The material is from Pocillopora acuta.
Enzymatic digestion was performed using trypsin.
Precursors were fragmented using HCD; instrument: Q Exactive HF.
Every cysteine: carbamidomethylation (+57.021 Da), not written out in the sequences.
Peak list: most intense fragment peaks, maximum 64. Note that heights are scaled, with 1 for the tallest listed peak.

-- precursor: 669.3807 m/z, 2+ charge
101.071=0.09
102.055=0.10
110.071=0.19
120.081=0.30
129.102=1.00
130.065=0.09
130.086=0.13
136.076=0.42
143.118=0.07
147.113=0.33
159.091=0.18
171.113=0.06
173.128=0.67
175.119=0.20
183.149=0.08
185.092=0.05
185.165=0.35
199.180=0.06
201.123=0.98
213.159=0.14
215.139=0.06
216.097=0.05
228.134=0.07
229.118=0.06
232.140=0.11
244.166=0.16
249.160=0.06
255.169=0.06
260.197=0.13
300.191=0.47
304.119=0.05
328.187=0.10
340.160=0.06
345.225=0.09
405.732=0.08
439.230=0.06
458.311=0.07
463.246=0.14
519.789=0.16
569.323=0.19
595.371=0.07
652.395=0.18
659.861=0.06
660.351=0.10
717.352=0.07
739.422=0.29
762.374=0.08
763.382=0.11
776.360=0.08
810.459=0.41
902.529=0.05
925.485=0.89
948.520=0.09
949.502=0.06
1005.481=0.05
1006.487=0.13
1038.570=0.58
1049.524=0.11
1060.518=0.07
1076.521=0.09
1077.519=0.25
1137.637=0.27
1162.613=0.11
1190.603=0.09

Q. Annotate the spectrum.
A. 110.071: imm H; 143.118: internal LG-CO; 171.113: internal LG; 173.128: a2; 175.119: y1; 185.165: internal IV-CO; 201.123: b2; 213.159: internal IV; 216.097: internal ASG; 229.118: internal ID; 232.140: y2; 300.191: b3; 328.187: internal VID; 345.225: y3; 405.732: y8++; 458.311: y4; 463.246: y9++; 519.789: y10++; 569.323: y11++; 595.371: y5; 652.395: y6; 739.422: y7; 810.459: y8; 925.485: y9; 1038.570: y10; 1137.637: y11

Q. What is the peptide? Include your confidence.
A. SIVIDASGHLLGR (99%)

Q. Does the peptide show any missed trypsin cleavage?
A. None were missed.

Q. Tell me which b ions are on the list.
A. b2 and b3.

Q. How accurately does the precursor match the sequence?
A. Error in ppm: +0.4 (calculated m/z 669.3804).